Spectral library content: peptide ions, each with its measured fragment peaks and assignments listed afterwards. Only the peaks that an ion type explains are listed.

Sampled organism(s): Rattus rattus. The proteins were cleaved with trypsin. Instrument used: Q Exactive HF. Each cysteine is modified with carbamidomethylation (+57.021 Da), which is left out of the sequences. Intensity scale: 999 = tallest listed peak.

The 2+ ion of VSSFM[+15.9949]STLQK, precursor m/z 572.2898
84.045 218 Imm-Q-NH3
84.081 513 Imm-K-NH3
86.097 530 Imm-L/I
101.072 297 Imm-Q
120.081 760 Imm-F
129.102 672 y1-H2O+
130.086 403 y1-NH3+
147.113 362 y1+
159.113 999 a2+
169.097 232 b2-H2O+
175.071 249 internal SS
187.108 429 b2+
256.128 216 b3-H2O+
257.161 365 y2-H2O+
258.144 500 y2-NH3+
275.172 191 y2+
388.258 192 y3+
576.330 607 y5+
659.370 367 y6-CH4SO+
723.371 356 y6+
870.429 183 y7+
980.502 203 y9-CH4SO+
1044.488 173 y9+
Confidence: almost certain

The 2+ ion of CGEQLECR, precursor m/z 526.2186
84.045 290 Imm-E-H2O
86.097 282 Imm-L/I
101.071 183 Imm-Q
102.055 448 Imm-E
112.087 297 Imm-R-NH3
133.043 999 a1+
157.108 195 y1-H2O+
158.092 267 y1-NH3+
175.119 405 y1+
190.064 190 a2+
218.060 336 b2+
290.080 116 internal EC
318.123 292 y2-NH3+
335.149 778 y2+
347.103 285 b3+
464.189 426 y3+
577.275 347 y4+
688.309 212 y5-NH3+
705.341 295 y5+
891.395 415 y7+
Confidence: almost certain

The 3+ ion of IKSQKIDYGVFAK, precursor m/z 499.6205
120.081 341 Imm-F
129.102 999 y1-H2O+
130.087 110 y1-NH3+
136.076 248 Imm-Y
147.113 109 y1+
183.113 20 y3++
200.140 31 y2-H2O+
201.124 20 y2-NH3+
218.150 84 y2+
242.186 19 b2+
304.165 19 internal GVF
336.119 33 internal DYG
365.218 81 y3+
457.275 32 b4+
521.309 26 y5+
585.377 23 b5+
684.367 46 y6+
799.399 56 y7+
912.475 44 y8+
1040.566 36 y9+
Confidence: almost certain

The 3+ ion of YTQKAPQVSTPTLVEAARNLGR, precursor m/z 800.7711
175.118 62 y1+
200.140 26 internal KA
226.119 269 internal PQ
230.114 51 internal TQ
232.142 28 y2+
237.123 71 a2+
247.108 88 b2-H2O+
257.160 44 internal QK
265.118 30 b2+
297.192 28 internal KAP
325.187 107 internal PQV
328.197 38 y3-NH3+
375.168 89 b3-H2O+
396.225 33 internal APQV
574.300 114 b5-H2O+
592.312 140 b5+
648.874 78 y12++
699.391 30 y13++
740.418 43 y7-NH3+
742.914 142 y14++
757.455 44 y7+
792.452 98 y15++
847.961 32 y16-NH3++
856.479 52 y16++
895.997 31 y17-H2O++
896.497 92 y17-NH3++
905.003 999 y17++
940.522 309 y18++
1004.566 42 y19++
1005.069 58 y19++ 13C
1279.712 89 y12-NH3+
1296.736 58 y12+
Confidence: almost certain